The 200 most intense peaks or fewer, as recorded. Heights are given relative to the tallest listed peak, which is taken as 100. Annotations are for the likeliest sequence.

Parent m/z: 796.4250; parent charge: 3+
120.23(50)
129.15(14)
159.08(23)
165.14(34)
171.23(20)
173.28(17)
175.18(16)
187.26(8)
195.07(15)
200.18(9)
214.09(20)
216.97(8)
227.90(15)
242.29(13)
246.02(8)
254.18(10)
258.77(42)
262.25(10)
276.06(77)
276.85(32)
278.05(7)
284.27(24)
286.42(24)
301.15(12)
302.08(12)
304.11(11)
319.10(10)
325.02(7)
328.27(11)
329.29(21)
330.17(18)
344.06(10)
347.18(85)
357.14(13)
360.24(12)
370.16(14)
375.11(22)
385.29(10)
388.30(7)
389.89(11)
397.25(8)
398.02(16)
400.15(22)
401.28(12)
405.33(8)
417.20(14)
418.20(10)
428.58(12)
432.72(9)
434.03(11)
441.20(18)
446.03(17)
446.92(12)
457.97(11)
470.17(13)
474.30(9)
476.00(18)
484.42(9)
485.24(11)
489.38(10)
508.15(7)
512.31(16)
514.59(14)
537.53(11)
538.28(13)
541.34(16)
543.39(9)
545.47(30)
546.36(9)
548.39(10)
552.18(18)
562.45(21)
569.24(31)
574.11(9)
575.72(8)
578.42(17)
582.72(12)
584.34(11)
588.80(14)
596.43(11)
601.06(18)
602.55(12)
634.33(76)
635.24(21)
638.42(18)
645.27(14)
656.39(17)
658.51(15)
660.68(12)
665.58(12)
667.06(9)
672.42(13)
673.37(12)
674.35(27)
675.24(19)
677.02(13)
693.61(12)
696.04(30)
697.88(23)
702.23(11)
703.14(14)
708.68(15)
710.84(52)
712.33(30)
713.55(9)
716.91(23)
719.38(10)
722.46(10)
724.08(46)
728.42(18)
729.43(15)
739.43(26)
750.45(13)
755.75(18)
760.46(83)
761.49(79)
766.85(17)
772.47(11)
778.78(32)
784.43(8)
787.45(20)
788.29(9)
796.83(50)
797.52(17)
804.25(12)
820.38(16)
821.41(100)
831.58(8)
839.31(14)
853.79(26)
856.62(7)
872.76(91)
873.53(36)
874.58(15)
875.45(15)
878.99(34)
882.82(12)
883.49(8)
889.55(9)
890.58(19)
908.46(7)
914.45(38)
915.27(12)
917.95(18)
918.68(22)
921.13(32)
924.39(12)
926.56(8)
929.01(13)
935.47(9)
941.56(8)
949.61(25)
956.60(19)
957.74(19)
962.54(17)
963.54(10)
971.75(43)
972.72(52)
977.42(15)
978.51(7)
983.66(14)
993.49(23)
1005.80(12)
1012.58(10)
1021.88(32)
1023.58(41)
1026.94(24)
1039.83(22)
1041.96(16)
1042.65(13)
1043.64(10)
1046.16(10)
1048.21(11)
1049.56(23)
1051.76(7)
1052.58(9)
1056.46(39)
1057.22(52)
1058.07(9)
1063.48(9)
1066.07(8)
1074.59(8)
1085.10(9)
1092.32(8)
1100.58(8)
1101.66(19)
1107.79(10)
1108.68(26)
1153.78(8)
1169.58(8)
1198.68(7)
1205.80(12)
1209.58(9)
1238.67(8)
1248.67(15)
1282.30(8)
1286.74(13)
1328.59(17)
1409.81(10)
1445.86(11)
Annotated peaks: y15^2 at 821.41, b3 at 347.18, y7 at 760.46, y2 or b2 at 276.06, immonium F at 120.23, y18^2 at 971.75, y20^2 or b20^2 at 1056.46, y17^2 at 914.45, y16^2 at 878.99, y5 at 545.47, y3 at 375.11, b18^2 at 957.74, y10 at 1101.66, y11^2 at 601.06, y1 at 175.18, b12 at 1286.74, y12^2 at 665.58, y4 at 474.30, y5+i at 546.36, y8-17 at 856.62
Proposed peptide: FQAVNADPKSEVN(deam)LLSQAVVTR (55%); FQAVNADPKSEVNLLSQ(deam)AVVTR (40%)
These differ only in where the modification sits.
Observed mass: 2386.253 Da

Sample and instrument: Sampled organism(s): Methylorubrum extorquens PA1. Experimental condition: strain: PA1; material: bacterial cells. Cleavage enzyme: trypsin. Fragmentation: HCD; instrument: Orbitrap Fusion. Fragment m/z values are accurate only to about 0.5.